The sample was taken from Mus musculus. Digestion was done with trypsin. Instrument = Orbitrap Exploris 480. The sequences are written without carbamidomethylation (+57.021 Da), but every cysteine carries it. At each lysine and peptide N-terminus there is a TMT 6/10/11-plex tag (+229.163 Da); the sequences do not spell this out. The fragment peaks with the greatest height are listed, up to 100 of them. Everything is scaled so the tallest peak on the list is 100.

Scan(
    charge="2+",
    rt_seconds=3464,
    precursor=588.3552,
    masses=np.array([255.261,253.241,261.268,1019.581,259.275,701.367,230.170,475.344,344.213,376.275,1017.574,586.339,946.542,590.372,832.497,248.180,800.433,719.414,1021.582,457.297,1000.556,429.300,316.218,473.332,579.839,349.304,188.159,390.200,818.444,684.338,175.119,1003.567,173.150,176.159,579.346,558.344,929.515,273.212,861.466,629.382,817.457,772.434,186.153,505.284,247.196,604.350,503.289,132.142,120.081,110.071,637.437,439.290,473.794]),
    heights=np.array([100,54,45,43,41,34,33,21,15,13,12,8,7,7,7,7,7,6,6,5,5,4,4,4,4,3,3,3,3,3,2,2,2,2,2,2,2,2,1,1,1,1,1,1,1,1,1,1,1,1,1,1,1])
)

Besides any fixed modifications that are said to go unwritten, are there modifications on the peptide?
No, none.

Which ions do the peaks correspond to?
intact tag 230.170, a_2 316.218, b_2 344.213, y_1 376.275, a_3 429.300, b_3-H2O 439.290, b_3 457.297, y_2 475.344, a_4 558.344, prec-H2O++ 579.346, prec-NH3++ 579.839, b_4 586.339, y_3 590.372, b_5 701.367, y_4 719.414, a_6 772.434, b_6 800.433, y_5 832.497

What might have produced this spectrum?
GGLEDVK 98%

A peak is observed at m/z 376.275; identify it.
The annotation at m/z 376.275 is y_1, which stands for the last residue (K), charge 1+.

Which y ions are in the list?
y1, y2, y3, y4 and y5.